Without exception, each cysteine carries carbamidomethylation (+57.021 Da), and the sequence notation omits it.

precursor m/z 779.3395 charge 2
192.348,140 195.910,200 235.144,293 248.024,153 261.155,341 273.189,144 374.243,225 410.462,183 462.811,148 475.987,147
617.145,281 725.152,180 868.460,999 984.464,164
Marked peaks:
m/z 261.16: y3 +GGK
m/z 374.24: y4 +L
m/z 868.46: y8
Peptide: ETDGGDDPAYYLGGK
Match confidence: 60%
Other contenders: none of these (40%)
Measured neutral mass: 1556.664 Da

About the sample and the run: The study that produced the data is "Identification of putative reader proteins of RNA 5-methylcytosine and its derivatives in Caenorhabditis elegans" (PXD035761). The origin of the sample is Caenorhabditis elegans. Sample details: material: whole worm lysate, RNA bait pulldown; time: gravid adult; medium: NGM plates with E. coli HB101. The digesting enzyme was trypsin. Spectrometer: Q Exactive. Fragment m/z values are singly charged equivalents where a charge could be assigned, and as recorded otherwise.